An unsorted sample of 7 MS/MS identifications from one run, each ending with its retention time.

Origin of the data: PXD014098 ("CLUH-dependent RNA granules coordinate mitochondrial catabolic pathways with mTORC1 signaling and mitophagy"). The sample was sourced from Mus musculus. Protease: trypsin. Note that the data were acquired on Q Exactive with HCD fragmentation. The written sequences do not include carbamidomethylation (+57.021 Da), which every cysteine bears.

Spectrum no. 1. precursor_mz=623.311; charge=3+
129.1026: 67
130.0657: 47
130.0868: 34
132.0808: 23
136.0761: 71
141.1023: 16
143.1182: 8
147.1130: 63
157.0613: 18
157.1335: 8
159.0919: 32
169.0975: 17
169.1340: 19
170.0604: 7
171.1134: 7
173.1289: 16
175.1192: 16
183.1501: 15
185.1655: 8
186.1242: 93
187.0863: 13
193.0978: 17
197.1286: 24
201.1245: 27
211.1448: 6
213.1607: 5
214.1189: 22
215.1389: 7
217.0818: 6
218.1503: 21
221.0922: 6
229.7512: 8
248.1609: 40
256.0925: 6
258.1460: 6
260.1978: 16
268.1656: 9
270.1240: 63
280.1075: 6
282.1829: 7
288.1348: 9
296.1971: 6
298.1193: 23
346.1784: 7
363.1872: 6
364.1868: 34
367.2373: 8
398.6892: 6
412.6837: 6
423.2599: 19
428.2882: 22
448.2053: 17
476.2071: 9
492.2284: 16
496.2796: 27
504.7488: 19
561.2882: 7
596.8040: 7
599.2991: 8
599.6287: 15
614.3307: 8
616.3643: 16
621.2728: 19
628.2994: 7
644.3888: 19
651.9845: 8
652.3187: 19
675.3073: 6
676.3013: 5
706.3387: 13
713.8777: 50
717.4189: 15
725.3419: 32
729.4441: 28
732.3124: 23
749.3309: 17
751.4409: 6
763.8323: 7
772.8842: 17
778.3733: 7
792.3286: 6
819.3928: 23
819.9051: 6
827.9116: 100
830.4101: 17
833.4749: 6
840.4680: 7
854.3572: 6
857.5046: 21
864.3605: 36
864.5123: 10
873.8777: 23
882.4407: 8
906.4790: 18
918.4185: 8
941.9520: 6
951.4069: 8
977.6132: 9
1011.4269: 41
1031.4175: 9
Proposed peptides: {"NVVRFIQFDQEEDTK": "99%"}
Labelled peaks: 129.1026: y1-H2O, 130.0868: y1-NH3, 147.1130: y1, 186.1242: a2, 214.1189: b2, 248.1609: y2, 363.1872: y3, 492.2284: y4, 616.3643: b5, 621.2728: y5, 729.4441: b6, 732.3124: y6-NH3, 749.3309: y6, 778.3733: y12(2+), 819.3928: y13-NH3(2+), 827.9116: y13(2+), 840.4680: b7-NH3, 857.5046: b7, 864.3605: y7, 1011.4269: y8
RT (min): 115.1

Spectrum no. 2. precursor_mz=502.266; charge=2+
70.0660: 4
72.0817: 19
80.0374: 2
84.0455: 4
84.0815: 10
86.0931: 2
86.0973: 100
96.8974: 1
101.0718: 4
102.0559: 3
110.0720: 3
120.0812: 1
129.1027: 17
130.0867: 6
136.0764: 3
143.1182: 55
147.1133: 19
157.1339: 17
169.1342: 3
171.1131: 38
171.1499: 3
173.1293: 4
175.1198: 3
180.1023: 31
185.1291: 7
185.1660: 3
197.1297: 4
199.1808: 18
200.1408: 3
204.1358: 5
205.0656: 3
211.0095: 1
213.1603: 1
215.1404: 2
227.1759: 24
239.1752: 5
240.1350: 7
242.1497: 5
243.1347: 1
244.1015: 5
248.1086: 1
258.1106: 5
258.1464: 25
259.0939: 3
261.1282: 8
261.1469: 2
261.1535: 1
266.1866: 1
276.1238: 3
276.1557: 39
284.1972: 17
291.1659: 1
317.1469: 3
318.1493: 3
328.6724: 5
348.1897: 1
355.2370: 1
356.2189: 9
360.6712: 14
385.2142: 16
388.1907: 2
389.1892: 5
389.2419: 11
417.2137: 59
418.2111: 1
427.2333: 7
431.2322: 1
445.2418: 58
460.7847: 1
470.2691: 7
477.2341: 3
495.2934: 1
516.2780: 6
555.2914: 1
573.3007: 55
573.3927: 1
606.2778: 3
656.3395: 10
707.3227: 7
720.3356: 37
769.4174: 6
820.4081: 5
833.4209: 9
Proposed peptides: {"AVIM(ox)GAPGSGK": "99%"}
Labelled peaks: 70.0660: immonium P, 72.0817: immonium V, 84.0815: immonium K-NH3, 86.0973: immonium L/I, 129.1027: y1-H2O, 130.0867: y1-NH3, 143.1182: a2, 147.1133: y1, 171.1131: b2, 185.1660: int. VI-CO, 204.1358: y2, 205.0656: int. M(ox)G, 213.1603: int. VI, 261.1282: int. IM(ox), 266.1866: b3-H2O, 284.1972: b3, 291.1659: y3, 318.1493: int. IM(ox)G, 328.6724: y8-CH4SO(2+), 348.1897: y4, 360.6712: y8(2+), 385.2142: y9-CH4SO(2+), 389.1892: int. IM(ox)GA, 417.2137: y9(2+), 427.2333: y5-H2O, 431.2322: b4, 445.2418: y5, 470.2691: prec-CH4SO(2+), 495.2934: b6-CH4SO, 516.2780: y6, 555.2914: y7-H2O, 573.3007: y7, 656.3395: b7, 720.3356: y8, 769.4174: y9-CH4SO, 833.4209: y9
RT (min): 36.2

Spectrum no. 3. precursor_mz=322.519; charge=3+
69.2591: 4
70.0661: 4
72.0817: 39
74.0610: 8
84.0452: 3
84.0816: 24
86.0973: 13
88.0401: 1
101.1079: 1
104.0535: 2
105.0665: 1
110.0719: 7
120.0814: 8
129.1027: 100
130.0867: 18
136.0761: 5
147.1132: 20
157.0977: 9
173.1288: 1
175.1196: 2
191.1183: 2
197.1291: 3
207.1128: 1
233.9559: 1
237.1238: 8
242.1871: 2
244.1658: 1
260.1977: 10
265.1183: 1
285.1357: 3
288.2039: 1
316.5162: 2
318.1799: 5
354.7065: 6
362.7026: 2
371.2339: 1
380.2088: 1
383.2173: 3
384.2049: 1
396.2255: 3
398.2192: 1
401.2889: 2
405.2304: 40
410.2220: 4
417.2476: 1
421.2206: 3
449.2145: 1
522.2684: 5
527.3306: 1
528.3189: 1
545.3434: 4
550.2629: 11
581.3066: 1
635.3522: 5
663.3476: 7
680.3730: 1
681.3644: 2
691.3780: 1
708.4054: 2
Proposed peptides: {"GVTYRELK": "98%"}
Labelled peaks: 72.0817: immonium V, 74.0610: y1(2+), 84.0452: immonium E-H2O, 84.0816: immonium K-NH3, 86.0973: immonium L/I, 101.1079: immonium K, 129.1027: a2, 130.0867: y1-NH3, 136.0761: immonium Y, 147.1132: y1, 157.0977: b2, 237.1238: int. TY-CO, 242.1871: y2-H2O, 260.1977: y2, 265.1183: int. TY, 316.5162: prec-H2O(3+), 354.7065: y5(2+), 371.2339: y3-H2O, 396.2255: y6-H2O(2+), 405.2304: y6(2+), 410.2220: b7(2+), 421.2206: int. TYR, 449.2145: int. YRE, 527.3306: y4-H2O, 528.3189: y4-NH3, 545.3434: y4, 550.2629: int. TYRE, 691.3780: y5-NH3, 708.4054: y5
RT (min): 34.3

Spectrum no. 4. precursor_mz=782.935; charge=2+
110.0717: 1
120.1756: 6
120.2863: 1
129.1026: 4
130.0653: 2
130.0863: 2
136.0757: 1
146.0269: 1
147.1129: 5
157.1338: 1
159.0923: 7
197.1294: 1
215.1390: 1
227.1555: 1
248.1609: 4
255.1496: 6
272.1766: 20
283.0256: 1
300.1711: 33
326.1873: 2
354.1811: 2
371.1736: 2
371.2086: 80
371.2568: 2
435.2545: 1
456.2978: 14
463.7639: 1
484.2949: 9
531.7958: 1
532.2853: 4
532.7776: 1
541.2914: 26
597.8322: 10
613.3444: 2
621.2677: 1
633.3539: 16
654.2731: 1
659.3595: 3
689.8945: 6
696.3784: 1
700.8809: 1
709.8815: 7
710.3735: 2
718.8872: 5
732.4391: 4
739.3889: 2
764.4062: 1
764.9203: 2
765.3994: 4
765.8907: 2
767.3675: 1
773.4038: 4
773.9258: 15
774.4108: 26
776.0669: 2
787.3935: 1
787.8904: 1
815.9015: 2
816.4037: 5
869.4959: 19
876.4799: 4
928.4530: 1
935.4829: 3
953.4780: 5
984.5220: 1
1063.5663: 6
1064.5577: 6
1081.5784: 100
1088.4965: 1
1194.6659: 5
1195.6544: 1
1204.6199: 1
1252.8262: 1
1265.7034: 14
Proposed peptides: {"WLAIPDHSRQLTK": "99%"}
Labelled peaks: 110.0717: immonium H, 129.1026: y1-H2O, 130.0863: y1-NH3, 147.1129: y1, 159.0923: immonium W, 197.1294: int. LT-H2O, 215.1390: int. LT, 248.1609: y2, 272.1766: a2, 300.1711: b2, 371.2086: b3, 435.2545: y7(2+), 456.2978: a4, 484.2949: b4, 532.2853: y9-H2O(2+), 532.7776: y9-NH3(2+), 541.2914: y9(2+), 597.8322: y10(2+), 633.3539: y11(2+), 659.3595: b11(2+), 689.8945: y12(2+), 696.3784: b6, 700.8809: b12-H2O(2+), 709.8815: b12(2+), 732.4391: y6, 773.9258: prec-H2O(2+), 869.4959: y7, 984.5220: y8, 1063.5663: y9-H2O, 1064.5577: y9-NH3, 1081.5784: y9, 1194.6659: y10, 1204.6199: b10, 1265.7034: y11
RT (min): 86.7

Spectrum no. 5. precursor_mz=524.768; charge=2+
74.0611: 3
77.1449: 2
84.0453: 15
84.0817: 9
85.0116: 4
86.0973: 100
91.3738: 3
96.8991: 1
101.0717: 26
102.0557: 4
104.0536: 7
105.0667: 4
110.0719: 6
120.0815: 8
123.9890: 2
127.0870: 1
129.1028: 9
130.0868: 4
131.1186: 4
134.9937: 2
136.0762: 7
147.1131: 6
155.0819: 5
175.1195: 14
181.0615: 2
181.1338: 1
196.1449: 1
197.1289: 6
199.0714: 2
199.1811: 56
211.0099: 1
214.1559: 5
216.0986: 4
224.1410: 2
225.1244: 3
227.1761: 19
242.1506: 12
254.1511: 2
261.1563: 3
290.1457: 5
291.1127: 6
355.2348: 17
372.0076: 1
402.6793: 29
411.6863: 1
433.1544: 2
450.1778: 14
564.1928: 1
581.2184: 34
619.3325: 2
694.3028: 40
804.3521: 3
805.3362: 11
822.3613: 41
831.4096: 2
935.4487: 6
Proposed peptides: {"ILQIMCDR": "99%"}
Labelled peaks: 84.0453: immonium Q-NH3, 86.0973: immonium L/I, 101.0717: immonium Q, 104.0536: immonium M, 175.1195: y1, 199.1811: a2, 214.1559: int. LQ-CO, 227.1761: b2, 242.1506: int. LQ, 290.1457: y2, 291.1127: y4(2+), 355.2348: b3, 402.6793: y6-H2O(2+), 411.6863: y6(2+), 433.1544: y3-NH3, 450.1778: y3, 564.1928: y4-NH3, 581.2184: y4, 694.3028: y5, 804.3521: y6-H2O, 805.3362: y6-NH3, 822.3613: y6, 935.4487: y7
RT (min): 93.1

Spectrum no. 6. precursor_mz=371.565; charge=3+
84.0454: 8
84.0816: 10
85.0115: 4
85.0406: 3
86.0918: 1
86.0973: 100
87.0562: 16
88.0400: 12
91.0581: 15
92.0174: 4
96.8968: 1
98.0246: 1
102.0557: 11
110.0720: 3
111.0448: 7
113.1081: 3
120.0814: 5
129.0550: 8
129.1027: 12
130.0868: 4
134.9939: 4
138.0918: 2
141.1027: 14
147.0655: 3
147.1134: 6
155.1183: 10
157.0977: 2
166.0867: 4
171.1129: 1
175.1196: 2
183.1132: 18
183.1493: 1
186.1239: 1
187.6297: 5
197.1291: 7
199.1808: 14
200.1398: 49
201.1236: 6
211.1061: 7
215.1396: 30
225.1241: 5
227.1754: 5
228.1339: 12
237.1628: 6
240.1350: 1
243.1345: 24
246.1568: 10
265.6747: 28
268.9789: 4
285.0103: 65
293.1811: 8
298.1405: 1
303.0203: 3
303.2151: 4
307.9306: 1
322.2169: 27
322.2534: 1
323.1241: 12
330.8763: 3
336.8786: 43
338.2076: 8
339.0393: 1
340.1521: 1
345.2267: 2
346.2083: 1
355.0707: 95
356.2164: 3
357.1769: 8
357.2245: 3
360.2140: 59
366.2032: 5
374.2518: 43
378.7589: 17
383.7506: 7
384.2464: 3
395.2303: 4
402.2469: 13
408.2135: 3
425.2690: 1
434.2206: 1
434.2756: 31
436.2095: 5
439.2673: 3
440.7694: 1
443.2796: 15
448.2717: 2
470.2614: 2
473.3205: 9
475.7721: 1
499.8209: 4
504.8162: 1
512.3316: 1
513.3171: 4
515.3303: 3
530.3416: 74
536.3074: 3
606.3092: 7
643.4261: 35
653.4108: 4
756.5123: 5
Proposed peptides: {"NLELLGVARK": "99%"}
Labelled peaks: 84.0454: immonium E-H2O, 84.0816: immonium K-NH3, 86.0973: immonium L/I, 87.0562: a1, 102.0557: immonium E, 129.1027: y1-H2O, 130.0868: y1-NH3, 147.1134: y1, 157.0977: int. GV, 171.1129: int. LG, 187.6297: y3(2+), 199.1808: int. LL-CO, 200.1398: a2, 211.1061: b2-NH3, 215.1396: int. LE-CO, 225.1241: int. LE-H2O, 227.1754: int. LL, 228.1339: b2, 237.1628: y4(2+), 243.1345: int. LE, 265.6747: y5(2+), 303.2151: y2, 322.2169: y6(2+), 338.2076: int. LEL-H2O, 340.1521: b3-NH3, 356.2164: int. LEL, 357.1769: b3, 357.2245: y3-NH3, 374.2518: y3, 378.7589: y7(2+), 434.2756: y8-H2O(2+), 443.2796: y8(2+), 470.2614: b4, 473.3205: y4, 499.8209: y9(2+), 513.3171: y5-NH3, 530.3416: y5, 643.4261: y6, 756.5123: y7
RT (min): 92.7

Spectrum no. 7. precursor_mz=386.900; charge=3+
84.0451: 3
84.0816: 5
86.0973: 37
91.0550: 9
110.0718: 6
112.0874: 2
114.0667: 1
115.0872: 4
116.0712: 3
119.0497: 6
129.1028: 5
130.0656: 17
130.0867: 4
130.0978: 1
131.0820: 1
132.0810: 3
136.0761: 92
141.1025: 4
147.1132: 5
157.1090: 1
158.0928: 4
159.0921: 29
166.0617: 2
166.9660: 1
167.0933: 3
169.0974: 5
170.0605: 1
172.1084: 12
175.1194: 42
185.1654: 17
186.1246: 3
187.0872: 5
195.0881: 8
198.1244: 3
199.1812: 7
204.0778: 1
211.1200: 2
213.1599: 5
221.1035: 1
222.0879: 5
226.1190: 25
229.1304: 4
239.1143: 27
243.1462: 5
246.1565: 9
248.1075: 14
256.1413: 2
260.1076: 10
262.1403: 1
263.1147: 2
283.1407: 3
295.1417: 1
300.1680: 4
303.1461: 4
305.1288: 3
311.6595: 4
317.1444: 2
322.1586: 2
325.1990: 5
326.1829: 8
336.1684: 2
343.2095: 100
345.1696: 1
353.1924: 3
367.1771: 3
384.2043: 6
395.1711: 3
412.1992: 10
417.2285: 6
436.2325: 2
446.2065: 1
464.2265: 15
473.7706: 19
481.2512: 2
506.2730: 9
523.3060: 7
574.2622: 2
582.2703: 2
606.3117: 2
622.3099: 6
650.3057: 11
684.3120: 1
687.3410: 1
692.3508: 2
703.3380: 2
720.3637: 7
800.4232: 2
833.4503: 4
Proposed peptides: {"IVLISRSQDK": "99%"}
Labelled peaks: 84.0451: immonium Q-NH3, 84.0816: immonium K-NH3, 86.0973: immonium L/I, 112.0874: immonium R-NH3, 129.1028: y1-H2O, 130.0867: y1-NH3, 147.1132: y1, 185.1654: a2, 187.0872: y3-NH3(2+), 213.1599: b2, 262.1403: y2, 417.2285: y7(2+), 473.7706: y8(2+), 523.3060: y9(2+), 703.3380: y6-NH3, 720.3637: y6, 833.4503: y7
Probable second peptide in the scan: THPQWYPAR [z=3] - 175.1194: y1, 239.1143: b2, 246.1565: y2, 336.1684: b3, 343.2095: y3, 464.2265: b4, 506.2730: y4, 650.3057: b5, 692.3508: y5
RT (min): 52.1